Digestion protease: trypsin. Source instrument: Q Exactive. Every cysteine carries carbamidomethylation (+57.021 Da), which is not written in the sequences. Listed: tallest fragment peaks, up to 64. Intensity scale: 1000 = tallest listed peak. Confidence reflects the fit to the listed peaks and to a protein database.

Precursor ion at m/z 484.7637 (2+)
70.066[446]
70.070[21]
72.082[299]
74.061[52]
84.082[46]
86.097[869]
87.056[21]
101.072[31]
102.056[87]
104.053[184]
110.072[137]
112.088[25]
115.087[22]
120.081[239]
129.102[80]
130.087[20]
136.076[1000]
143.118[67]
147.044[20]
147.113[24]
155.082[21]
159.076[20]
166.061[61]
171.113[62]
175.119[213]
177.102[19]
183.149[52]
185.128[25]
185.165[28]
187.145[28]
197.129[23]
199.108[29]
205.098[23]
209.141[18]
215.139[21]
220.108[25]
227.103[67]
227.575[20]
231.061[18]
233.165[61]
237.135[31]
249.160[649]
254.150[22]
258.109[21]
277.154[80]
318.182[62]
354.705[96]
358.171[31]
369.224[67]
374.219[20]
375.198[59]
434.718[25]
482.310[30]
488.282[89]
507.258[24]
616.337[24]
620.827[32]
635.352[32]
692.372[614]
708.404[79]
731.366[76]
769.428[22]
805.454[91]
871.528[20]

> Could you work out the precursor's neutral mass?
In daltons, 967.513, from (m/z − 1.00728) × 2.

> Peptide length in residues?
Number of residues: 8.

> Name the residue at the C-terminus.
R (arginine).

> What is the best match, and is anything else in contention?
YLGFLAER (confidence 99%)

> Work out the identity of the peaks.
imm L/I (86.10), imm E (102.06), imm R-NH3 (112.09), imm F (120.08), imm Y (136.08), internal LG-CO (143.12), internal LG (171.11), y1 (175.12), internal GF-CO (177.10), internal LA (185.13), internal GF (205.10), a2 (249.16), b2 (277.15), y5^2 (318.18), y3-NH3 (358.17), y3 (375.20), y4 (488.28), y5 (635.35), y6 (692.37), y7 (805.45)

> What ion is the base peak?
m/z 136.076 is identified as imm Y, representing the immonium ion of tyrosine.

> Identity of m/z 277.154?
m/z 277.154 is b2: the first 2 residues (YL), charge 1+.